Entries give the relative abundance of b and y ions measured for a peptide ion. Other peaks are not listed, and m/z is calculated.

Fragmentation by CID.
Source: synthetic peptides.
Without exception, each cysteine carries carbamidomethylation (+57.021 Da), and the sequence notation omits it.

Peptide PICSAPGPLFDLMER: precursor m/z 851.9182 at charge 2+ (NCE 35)
304.162	1	y2
371.175	8	b3
435.202	1	y3
458.207	3	b4
462.236	1	y7²⁺
510.763	2	y8²⁺
529.244	17	b5
548.286	4	y4
587.800	4	y10²⁺
623.318	2	y11²⁺
626.297	2	b6
663.313	4	y5
683.318	2	b7
746.850	6	y13²⁺
780.371	1	b8
803.392	1	y14²⁺
810.381	4	y6
893.455	2	b9
923.466	1	y7
1020.518	5	y8
1040.523	3	b10
1077.540	4	y9
1155.550	3	b11
1174.593	100	y10
1245.630	5	y11
1268.634	2	b12
1332.662	6	y12
1399.675	1	b13
1492.692	4	y13
1528.717	4	b14
1605.776	1	y14

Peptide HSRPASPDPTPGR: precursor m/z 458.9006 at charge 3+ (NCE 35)
165.100	1	y3²⁺
175.119	1	y1
191.103	1	b3²⁺
215.624	1	y4²⁺
225.098	1	b2
232.140	1	y2
264.150	5	y5²⁺
275.148	1	b5²⁺
318.664	3	b6²⁺
321.664	1	y6²⁺
329.193	7	y3
367.191	1	b7²⁺
370.190	4	y7²⁺
381.199	1	b3
413.706	1	y8²⁺
424.704	100	b8²⁺
430.241	2	y4
473.230	1	b9²⁺
478.252	1	b4
497.751	1	y10²⁺
523.754	4	b10²⁺
527.294	72	y5
549.289	1	b5
572.281	1	b11²⁺
575.802	2	y11²⁺
600.791	2	b12²⁺
619.318	17	y12²⁺
636.321	3	b6
642.321	1	y6
733.374	1	b7
739.373	1	y7
826.405	1	y8
848.401	3	b8
945.454	1	b9
994.495	1	y10
1046.501	1	b10

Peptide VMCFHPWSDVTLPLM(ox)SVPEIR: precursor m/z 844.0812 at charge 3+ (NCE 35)
288.203	15	y2
307.187	2	y5²⁺
338.141	3	b5²⁺
391.147	16	b3
417.246	4	y3
424.221	4	y7²⁺
479.707	1	b7²⁺
514.298	87	y4
523.223	4	b8²⁺
529.289	82	y9²⁺
538.215	5	b4
585.831	21	y10²⁺
613.367	19	y5
630.270	10	b10²⁺
636.355	7	y11²⁺
675.274	14	b5
680.794	19	b11²⁺
685.889	13	y12²⁺
700.399	31	y6
737.336	49	b12²⁺
743.403	10	y13²⁺
772.327	14	b6
785.863	14	b13²⁺
786.919	22	y14²⁺
847.434	7	y7
879.958	4	y15²⁺
928.485	8	y16²⁺
958.406	7	b7
959.438	25	b16²⁺
960.518	11	y8
1008.973	67	b17²⁺
1045.438	7	b8
1057.499	100	b18²⁺
1057.571	100	y9
1070.548	26	y18²⁺
1122.020	3	b19²⁺
1150.564	8	y19²⁺
1160.465	7	b9
1170.655	9	y10
1178.562	19	b20²⁺
1259.534	9	b10
1271.703	7	y11
1360.581	9	b11
1370.771	1	y12
1473.665	41	b12
1485.798	1	y13